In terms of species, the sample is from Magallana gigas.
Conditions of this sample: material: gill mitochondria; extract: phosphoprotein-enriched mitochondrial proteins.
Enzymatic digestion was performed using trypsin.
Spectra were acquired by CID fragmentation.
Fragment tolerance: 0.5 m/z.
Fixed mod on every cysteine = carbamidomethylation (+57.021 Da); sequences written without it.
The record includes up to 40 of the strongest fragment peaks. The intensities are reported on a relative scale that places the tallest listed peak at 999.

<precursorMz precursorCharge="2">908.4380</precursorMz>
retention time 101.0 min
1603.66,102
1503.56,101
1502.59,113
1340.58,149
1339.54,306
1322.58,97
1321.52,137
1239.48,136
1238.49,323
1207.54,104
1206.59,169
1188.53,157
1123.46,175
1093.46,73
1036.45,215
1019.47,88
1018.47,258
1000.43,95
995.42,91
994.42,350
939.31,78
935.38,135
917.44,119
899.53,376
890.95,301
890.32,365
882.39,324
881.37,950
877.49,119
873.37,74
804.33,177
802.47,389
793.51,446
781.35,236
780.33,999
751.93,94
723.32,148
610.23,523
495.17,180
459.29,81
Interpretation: VLTYTDELTGLDSTCK (confidence 99%)
Molecular formula: C77H126N18O30S; Monoisotopic mass: 1814.8608 Da; Explained intensity: 88%; Bond coverage: 11 of 15
Fragment matches:
* 459.29 = b4-H2O
* 495.17 = y4
* 610.23 = y5
* 723.32 = y6
* 751.93 = y13²⁺
* 780.33 = y7
* 781.35 = y7 13C
* 793.51 = y14-H2O²⁺
* 802.47 = y14²⁺
* 804.33 = b7-H2O
* 881.37 = y8
* 882.39 = y8 13C
* 899.53 = parent-H2O²⁺
* 917.44 = b8-H2O
* 935.38 = b8
* 994.42 = y9
* 995.42 = y9 13C
* 1018.47 = b9-H2O
* 1019.47 = b9-H2O 13C
* 1036.45 = b9
* 1093.46 = b10
* 1123.46 = y10
* 1188.53 = b11-H2O
* 1206.59 = b11
* 1207.54 = b11 13C
* 1238.49 = y11
* 1239.48 = y11 13C
* 1321.52 = b12 or y12-H2O
* 1339.54 = y12
* 1340.58 = y12 13C
* 1502.59 = y13
* 1503.56 = y13 13C
* 1603.66 = y14